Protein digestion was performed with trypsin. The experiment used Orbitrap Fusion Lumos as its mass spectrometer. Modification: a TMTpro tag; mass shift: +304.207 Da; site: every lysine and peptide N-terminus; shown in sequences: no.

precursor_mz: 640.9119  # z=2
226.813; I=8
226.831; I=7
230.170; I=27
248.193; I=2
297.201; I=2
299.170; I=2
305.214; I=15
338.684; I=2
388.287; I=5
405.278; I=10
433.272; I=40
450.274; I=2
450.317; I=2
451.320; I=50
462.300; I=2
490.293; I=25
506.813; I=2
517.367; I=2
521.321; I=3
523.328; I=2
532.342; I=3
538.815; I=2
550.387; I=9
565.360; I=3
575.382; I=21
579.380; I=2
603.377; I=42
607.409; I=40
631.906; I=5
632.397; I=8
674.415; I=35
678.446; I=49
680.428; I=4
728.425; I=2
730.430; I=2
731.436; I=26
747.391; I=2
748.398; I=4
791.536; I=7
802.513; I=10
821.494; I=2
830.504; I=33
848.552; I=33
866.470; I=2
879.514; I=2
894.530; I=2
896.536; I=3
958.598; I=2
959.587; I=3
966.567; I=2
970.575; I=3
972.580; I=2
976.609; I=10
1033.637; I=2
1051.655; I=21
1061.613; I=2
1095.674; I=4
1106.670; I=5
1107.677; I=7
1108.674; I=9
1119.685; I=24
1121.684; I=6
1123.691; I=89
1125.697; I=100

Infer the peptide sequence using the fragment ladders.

At charge 2+, a precursor m/z of 640.9119 gives a neutral mass of 1279.809 Da.

y series | from C-terminus | start H2O + H+ (19.018):
y1 451.320: +432.302 = K(+304.21)
y2 550.387: +99.067 = V
y3 607.409: +57.022 = G
y4 678.446: +71.037 = A
y5 791.536: +113.090 = L/I
y6 848.552: +57.016 = G
Delta (MH+ - last y): 432.26 = Q with the terminal +304.21

Stepping through the b ions from the N-terminus, beginning from a proton (1.007):
b1 433.272: +432.265 = Q with the terminal +304.21
b2 490.293: +57.021 = G
b3 603.377: +113.084 = L/I
b4 674.415: +71.038 = A
b5 731.436: +57.021 = G
b6 830.504: +99.068 = V
MH+ minus water minus the last b ion: 432.30 = K(+304.21)

Result: QGIAGVK, 1279.811 Da (calculated). The mass differences alone cannot distinguish L from I.

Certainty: very high, 99%
Peaks accounted for: GIAG internal at 299.170, intact tag at 305.214, a(1) at 405.278, b(1) at 433.272, y(1) at 451.320, a(2) at 462.300, b(2) at 490.293, y(2) at 550.387, a(3) at 575.382, b(3) at 603.377, y(3) at 607.409, precursor-H2O^2+ at 631.906, precursor-NH3^2+ at 632.397, b(4) at 674.415, y(4) at 678.446, b(5) at 731.436, y(5) at 791.536, a(6) at 802.513, b(6) at 830.504, y(6) at 848.552